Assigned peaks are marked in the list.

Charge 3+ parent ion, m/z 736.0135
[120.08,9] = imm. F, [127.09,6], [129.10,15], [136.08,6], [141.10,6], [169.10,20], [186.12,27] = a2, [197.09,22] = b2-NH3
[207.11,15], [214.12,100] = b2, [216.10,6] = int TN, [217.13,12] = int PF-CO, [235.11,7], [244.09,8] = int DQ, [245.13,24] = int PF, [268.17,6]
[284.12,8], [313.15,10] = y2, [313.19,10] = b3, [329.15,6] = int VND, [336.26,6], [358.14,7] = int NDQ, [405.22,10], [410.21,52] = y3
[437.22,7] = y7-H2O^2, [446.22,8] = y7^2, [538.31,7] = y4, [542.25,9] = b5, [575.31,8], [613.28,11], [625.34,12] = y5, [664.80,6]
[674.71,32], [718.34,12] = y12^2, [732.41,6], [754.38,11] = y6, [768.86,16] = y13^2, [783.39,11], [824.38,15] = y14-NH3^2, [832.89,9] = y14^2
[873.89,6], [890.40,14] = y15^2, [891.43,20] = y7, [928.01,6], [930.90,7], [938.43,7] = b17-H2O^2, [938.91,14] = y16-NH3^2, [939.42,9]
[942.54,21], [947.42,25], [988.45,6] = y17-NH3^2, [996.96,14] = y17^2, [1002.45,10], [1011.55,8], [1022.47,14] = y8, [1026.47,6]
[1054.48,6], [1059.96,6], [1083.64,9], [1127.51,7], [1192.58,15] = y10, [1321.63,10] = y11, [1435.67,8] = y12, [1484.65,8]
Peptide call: VNVNDQTNEGIMHESKPFF, 99%
Mods: none
Share of listed intensity explained: 63%
Backbone bonds with an ion: 15 of 18
Protein: Carbamoyl-phosphate synthase [ammonia], mitochondrial (CPS1, P31327)
Protein positions: 354-372
Taxon: Homo sapiens

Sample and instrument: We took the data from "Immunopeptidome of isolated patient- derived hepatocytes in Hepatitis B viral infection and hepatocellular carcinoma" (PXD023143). The specimen is from Homo sapiens. Sample conditions: extract: HLA-I bound peptides (immunoprecipitation). The peptides were not produced by a protease digestion step. Instrument = Orbitrap Fusion Lumos; fragmentation = HCD.